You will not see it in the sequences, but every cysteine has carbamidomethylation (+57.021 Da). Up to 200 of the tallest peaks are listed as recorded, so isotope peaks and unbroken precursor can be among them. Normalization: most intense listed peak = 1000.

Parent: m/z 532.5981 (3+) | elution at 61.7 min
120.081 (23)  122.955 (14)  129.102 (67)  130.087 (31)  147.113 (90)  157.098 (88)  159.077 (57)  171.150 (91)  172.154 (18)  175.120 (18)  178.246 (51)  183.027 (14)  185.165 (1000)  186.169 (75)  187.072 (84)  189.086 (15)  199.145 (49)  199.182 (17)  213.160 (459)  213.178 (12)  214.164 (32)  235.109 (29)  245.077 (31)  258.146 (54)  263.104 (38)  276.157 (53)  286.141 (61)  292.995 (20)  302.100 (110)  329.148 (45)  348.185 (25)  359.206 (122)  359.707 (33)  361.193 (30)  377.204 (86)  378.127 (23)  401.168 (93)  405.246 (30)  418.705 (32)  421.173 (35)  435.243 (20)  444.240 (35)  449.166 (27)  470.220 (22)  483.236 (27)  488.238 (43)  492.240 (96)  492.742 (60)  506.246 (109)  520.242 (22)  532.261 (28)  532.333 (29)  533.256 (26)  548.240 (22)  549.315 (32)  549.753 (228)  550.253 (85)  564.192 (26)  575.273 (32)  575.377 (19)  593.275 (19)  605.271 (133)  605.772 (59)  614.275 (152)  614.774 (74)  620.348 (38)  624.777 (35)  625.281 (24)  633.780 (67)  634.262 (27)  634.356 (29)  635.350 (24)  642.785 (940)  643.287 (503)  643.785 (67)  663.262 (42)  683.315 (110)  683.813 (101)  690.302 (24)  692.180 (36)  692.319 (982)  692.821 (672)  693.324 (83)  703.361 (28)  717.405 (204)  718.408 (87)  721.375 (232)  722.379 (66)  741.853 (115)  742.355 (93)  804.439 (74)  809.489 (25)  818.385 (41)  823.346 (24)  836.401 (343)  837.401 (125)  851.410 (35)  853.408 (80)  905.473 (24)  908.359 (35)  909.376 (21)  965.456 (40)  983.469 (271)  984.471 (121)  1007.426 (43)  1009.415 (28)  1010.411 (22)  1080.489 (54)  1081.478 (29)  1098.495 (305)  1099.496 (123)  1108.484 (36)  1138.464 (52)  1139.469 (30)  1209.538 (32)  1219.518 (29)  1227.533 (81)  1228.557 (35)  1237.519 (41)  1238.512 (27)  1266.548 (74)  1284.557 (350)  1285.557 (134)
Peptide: IVVGEDFDSKETEK (confidence 99%)
Modified residues: none | Chemical formula: C69H110N16O27 | Mass error: -0.1 ppm | Intensity explained: 83% | Species: Caenorhabditis elegans | Observed mass: 1594.772 Da
Peak assignments: {"147.113": "y1", "276.157": "y2", "377.204": "y3", "506.246": "y4", "721.375": "y6", "361.193": "y6^2", "836.401": "y7", "418.705": "y7^2", "983.469": "y8", "492.240": "y8^2", "1098.495": "y9", "549.753": "y9^2", "1227.533": "y10", "614.275": "y10^2", "1284.557": "y11", "642.785": "y11^2", "692.319": "y12^2", "741.853": "y13^2", "213.160": "b2", "129.102": "y1-18", "130.087": "y1-17", "258.146": "y2-18", "488.238": "y4-18", "703.361": "y6-18", "818.385": "y7-18", "965.456": "y8-18", "483.236": "y8-18^2", "1080.489": "y9-18", "1081.478": "y9-17", "1209.538": "y10-18", "605.271": "y10-18^2", "1266.548": "y11-18", "633.780": "y11-18^2", "683.315": "y12-18^2", "185.165": "a2", "157.098": "internal VG", "159.077": "internal GE-28", "171.150": "internal VV-28", "187.072": "internal GE", "199.145": "internal VV", "235.109": "internal DF-28", "245.077": "internal ED", "263.104": "internal DF", "286.141": "internal VGE", "302.100": "internal GED", "401.168": "internal VGED", "449.166": "internal GEDF", "120.081": "F immonium", "172.154": "internal VV-28 isotope", "186.169": "a2 isotope", "214.164": "b2 isotope", "492.742": "y8^2 isotope", "550.253": "y9^2 isotope", "605.772": "y10-18^2 isotope", "614.774": "y10^2 isotope", "643.287": "y11^2 isotope", "643.785": "y11^2 2nd isotope", "683.813": "y12-18^2 isotope", "692.821": "y12^2 isotope", "693.324": "y12^2 2nd isotope", "722.379": "y6 isotope", "742.355": "y13^2 isotope", "837.401": "y7 isotope", "984.471": "y8 isotope", "1099.496": "y9 isotope", "1285.557": "y11 isotope"}

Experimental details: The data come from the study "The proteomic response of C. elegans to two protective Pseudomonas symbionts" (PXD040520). Sample from Caenorhabditis elegans. Sample conditions: material: whole body; genotype: wild type; treatment: Escherichia coli OP50 (control); time: 12 h post L4 (young adult); medium: peptone-free medium plates. The proteins were cleaved with trypsin. Recorded with HCD fragmentation (instrument: Orbitrap Fusion Lumos).